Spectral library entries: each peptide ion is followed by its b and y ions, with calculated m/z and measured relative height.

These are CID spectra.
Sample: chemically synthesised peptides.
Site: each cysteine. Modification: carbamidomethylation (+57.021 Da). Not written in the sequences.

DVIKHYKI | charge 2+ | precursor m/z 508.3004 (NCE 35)
215.103 9 b2
260.197 5 y2
297.174 1 b5^2
328.187 3 b3
344.711 1 y5^2
378.706 1 b6^2
401.253 18 y6^2
423.260 7 y3
442.753 100 b7^2
450.787 10 y7^2
456.282 1 b4
560.319 15 y4
593.341 2 b5
688.414 13 y5
756.404 17 b6
801.498 12 y6
884.499 2 b7
900.567 1 y7

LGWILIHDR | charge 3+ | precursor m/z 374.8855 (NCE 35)
171.113 13 b2
175.119 2 y1
214.106 2 y3^2
270.648 3 y4^2
290.146 2 y2
327.190 6 y5^2
357.192 6 b3
383.732 15 y6^2
417.255 1 b7^2
427.205 8 y3
470.276 3 b4
476.772 83 y7^2
505.283 100 y8^2
540.289 7 y4
583.360 2 b5
653.373 8 y5
696.444 1 b6
766.457 1 y6

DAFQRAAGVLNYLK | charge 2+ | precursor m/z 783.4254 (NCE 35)
260.197 5 y2
334.140 1 b3
380.690 1 b7^2
409.201 1 b8^2
423.260 7 y3
439.261 1 y8^2
458.735 2 b9^2
462.198 1 b4
515.277 4 b10^2
537.303 10 y4
552.830 1 y10^2
572.299 6 b11^2
616.859 2 y11^2
618.299 8 b5
650.387 18 y5
653.831 32 b12^2
689.337 8 b6
690.393 8 y12^2
710.373 2 b13^2
725.912 100 y13^2
749.456 3 y6
760.374 19 b7
806.477 10 y7
817.395 7 b8
877.514 7 y8
916.464 40 b9
948.551 8 y9
1029.548 27 b10
1104.652 2 y10
1143.591 30 b11
1232.711 1 y11
1306.654 24 b12
1379.779 1 y12
1419.738 23 b13

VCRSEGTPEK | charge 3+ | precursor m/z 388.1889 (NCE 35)
138.581 1 y2^2
147.113 6 y1
187.108 4 y3^2
208.607 1 b3^2
237.632 1 y4^2
252.123 4 b4^2
260.106 5 b2
266.142 6 y5^2
276.155 5 y2
316.645 13 b5^2
345.155 12 b6^2
373.208 47 y3
374.180 18 y7^2
416.207 6 b3
444.206 7 b8^2
452.230 30 y8^2
474.256 4 y4
503.239 7 b4
508.727 9 b9^2
531.277 18 y5
532.245 100 y9^2
632.282 2 b5
660.320 1 y6
747.352 1 y7
790.351 2 b7
1016.447 1 b9

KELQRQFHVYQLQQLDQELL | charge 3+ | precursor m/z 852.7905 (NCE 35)
245.186 2 y2
258.145 1 b2
328.198 3 b5^2
371.229 5 b3
374.229 2 y3
392.227 3 b6^2
499.287 4 b4
502.287 6 y4
534.291 12 b8^2
583.825 14 b9^2
617.314 8 y5
655.389 6 b5
665.357 17 b10^2
729.386 36 b11^2
730.398 26 y6
783.447 11 b6
785.928 56 b12^2
813.928 16 y13^2
858.457 3 y7
913.987 28 b14^2
930.516 8 b7
951.491 3 y15^2
970.529 54 b15^2
986.515 4 y8
1028.042 34 b16^2
1029.542 13 y16^2
1067.574 4 b8
1092.071 34 b17^2
1099.599 13 y9
1150.113 53 y18^2
1156.593 100 b18^2
1166.643 6 b9
1213.135 28 b19^2
1214.635 40 y19^2
1227.658 3 y10
1329.706 2 b10
1390.721 4 y11
1457.765 1 b11
1570.849 1 b12
1626.849 1 y13
1773.917 1 y14
1826.966 1 b14

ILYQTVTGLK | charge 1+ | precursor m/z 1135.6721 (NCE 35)
317.218 1 y3
390.239 5 b3
418.266 64 y4
517.334 45 y5
518.297 11 b4
618.382 71 y6
619.345 19 b5
718.413 20 b6
746.441 26 y7
819.461 9 b7
876.483 42 b8
909.504 100 y8
989.567 37 b9
1022.588 8 y9

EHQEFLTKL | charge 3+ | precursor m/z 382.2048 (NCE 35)
132.102 37 y1
181.126 1 y3^2
198.087 1 b3^2
237.668 23 y4^2
260.197 12 y2
262.609 6 b4^2
267.109 4 b2
311.202 22 y5^2
336.143 44 b5^2
361.245 100 y3
375.723 32 y6^2
392.685 20 b6^2
395.167 1 b3
474.329 79 y4
507.256 55 b8^2
508.282 9 y8^2
524.210 17 b4
621.397 6 y5
671.278 16 b5
784.362 1 b6
885.410 1 b7

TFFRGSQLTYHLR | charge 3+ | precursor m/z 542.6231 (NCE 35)
175.119 3 y1
213.135 4 y3^2
249.123 6 b2
276.650 1 b4^2
288.203 5 y2
294.666 5 y4^2
345.190 6 y5^2
348.677 2 b6^2
396.192 2 b3
401.732 6 y6^2
412.706 4 b7^2
425.262 18 y3
465.761 3 y7^2
469.248 7 b8^2
509.277 4 y8^2
519.772 11 b9^2
537.788 1 y9^2
552.293 1 b4
588.325 30 y4
601.304 5 b10^2
609.314 1 b5
615.839 2 y10^2
669.833 4 b11^2
689.373 100 y5
696.346 3 b6
726.375 4 b12^2
762.907 8 y12^2
802.457 8 y6
824.405 14 b7
930.516 1 y7
937.489 7 b8
1017.548 1 y8
1038.537 3 b9
1074.569 1 y9
1201.600 1 b10
1230.670 1 y10